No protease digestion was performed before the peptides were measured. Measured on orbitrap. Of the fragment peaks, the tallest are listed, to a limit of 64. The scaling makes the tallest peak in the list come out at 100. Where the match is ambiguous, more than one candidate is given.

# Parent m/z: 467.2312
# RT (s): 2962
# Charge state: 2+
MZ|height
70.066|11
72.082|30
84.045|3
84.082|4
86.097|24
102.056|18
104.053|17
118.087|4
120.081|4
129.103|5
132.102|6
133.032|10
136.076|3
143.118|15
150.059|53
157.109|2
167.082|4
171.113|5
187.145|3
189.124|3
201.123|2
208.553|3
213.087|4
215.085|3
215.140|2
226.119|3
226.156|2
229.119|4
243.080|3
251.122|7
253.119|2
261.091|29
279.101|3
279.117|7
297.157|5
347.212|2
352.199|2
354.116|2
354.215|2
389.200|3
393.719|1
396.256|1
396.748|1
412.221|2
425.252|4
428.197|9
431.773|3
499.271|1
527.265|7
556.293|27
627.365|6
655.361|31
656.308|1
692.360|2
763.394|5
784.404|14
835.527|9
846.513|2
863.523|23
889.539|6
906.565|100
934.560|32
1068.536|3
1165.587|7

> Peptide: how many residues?
A total of 9 residues.

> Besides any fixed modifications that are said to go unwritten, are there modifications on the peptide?
No, none.

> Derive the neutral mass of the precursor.
A neutral mass of 932.448 Da follows from (m/z − 1.00728) × 2.

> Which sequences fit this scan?
KPGAAMVEM
Reliability: near certain, 99%

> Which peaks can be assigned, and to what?
immonium P (70.066), immonium V (72.082), immonium E-18 (84.045), immonium K-17 (84.082), immonium E (102.056), immonium M (104.053), y1 (150.059), PGA internal (226.119), b2 (226.156), y2-18 (261.091), y2 (279.101), PGAA internal (297.157), b4 (354.215), b5 (425.252), PGAAM internal (428.197), PGAAMV internal (527.265), b6 (556.293), a7 (627.365), b7 (655.361), b8 (784.404)